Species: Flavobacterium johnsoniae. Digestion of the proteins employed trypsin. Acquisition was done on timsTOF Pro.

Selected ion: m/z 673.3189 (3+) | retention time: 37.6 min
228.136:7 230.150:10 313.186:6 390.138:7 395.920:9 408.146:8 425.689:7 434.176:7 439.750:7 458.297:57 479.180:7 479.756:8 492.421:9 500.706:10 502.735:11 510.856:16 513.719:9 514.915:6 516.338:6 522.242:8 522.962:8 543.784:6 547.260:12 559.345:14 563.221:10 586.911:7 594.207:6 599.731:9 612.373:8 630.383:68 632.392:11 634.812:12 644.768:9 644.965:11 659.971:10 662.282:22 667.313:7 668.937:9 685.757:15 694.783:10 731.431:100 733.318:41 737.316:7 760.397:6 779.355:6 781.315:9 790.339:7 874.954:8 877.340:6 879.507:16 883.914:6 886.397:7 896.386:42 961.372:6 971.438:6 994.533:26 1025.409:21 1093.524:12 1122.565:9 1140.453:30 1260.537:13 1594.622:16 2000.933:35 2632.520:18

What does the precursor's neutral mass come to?
(m/z − 1.00728) × 3 = 2016.935 Da.

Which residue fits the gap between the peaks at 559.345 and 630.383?
Between the peaks lies a gap of 71.038, matching alanine (A), for which the residue mass is 71.037.

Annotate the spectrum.
230.150,a2+
439.750,y8++
458.297,y4+
479.180,internal DAYE
547.260,b5+
559.345,y5+
612.373,y6-H2O+
630.383,y6+
634.812,y11-NH3++
662.282,b6+
667.313,precursor-H2O+++
694.783,b12++
731.431,y7+
733.318,b7+
896.386,b8+
1122.565,y10+
1140.453,b10+

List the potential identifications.
KESAMDAYEDFTATPLTK [almost certain]

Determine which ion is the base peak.
Assignment for m/z 731.431: y7+, i.e. the last 7 residues (TATPLTK), charge 1+.

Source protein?
Transporter, CPA2 family (SAMN05444388_102239, A0A1M5ITT9), residues 679 to 696.

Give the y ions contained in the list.
y4, y5, y6, y7, y8 and y10.

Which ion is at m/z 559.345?
For m/z 559.345, the assignment is y5+: the last 5 residues (TPLTK), charge 1+.